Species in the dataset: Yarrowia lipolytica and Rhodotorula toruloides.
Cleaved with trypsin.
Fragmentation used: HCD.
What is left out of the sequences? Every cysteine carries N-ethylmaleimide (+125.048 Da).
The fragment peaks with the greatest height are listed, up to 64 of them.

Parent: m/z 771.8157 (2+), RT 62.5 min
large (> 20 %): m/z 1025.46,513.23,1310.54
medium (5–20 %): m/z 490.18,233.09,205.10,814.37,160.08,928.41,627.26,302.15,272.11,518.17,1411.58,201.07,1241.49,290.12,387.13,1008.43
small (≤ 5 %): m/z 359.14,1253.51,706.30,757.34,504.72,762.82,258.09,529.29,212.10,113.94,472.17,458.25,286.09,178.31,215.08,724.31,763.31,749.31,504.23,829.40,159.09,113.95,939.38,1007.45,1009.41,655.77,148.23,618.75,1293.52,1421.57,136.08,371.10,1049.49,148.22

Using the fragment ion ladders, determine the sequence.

Precursor m/z = 771.8157, charge = 2+, neutral mass = 1541.617 Da.

The y ladder begins at 19.018 (water plus a proton) and is read from the C-terminus:
y1 205.10: +186.08 = W
y2 302.15: +97.05 = P
y3 458.25: +156.10 = R
y4 529.29: +71.04 = A
y5 757.34: +228.05 = C(+125.05)
y6 814.37: +57.03 = G
y7 928.41: +114.04 = N
y8 1025.46: +97.05 = P
y9 1253.51: +228.05 = C(+125.05)
y10 1310.54: +57.03 = G
y11 1411.58: +101.04 = T
Subtract the last y ion from the whole peptide (MH+): 131.04 = M

Start at 1.007 (a proton) and follow the b series from the N-terminus:
b2 233.09: +232.08 = a gap that could be M + T
b3 290.12: +57.03 = G
b4 518.17: +228.05 = C(+125.05)
b ion 1241.49: +723.32 = residues left unassigned
What remains between the final b ion and the whole peptide (MH+, less water)? 283.12 = a gap that could be P + W

The assignment is MTGCPNGCARPW, and calculation gives its mass as 1541.621 Da.

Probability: 99%
Ions assigned: 205.10 y1, 302.15 y2, 458.25 y3, 529.29 y4, 757.34 y5, 814.37 y6, 928.41 y7, 1025.46 y8, 513.23 y8++, 1253.51 y9, 627.26 y9++, 1310.54 y10, 655.77 y10++, 1411.58 y11, 706.30 y11++, 233.09 b2, 290.12 b3, 518.17 b4, 1241.49 b10, 1008.43 y8-NH3, 504.72 y8-NH3++, 618.75 y9-NH3++, 215.08 b2-H2O, 272.11 b3-H2O, 490.18 a4, 762.82 precursor-H2O++, 763.31 precursor-NH3++, 212.10 internal PN, 258.09 internal GC-CO, 286.09 internal GC, 387.13 internal TGC, 724.31 internal PNGCAR, 159.09 immonium W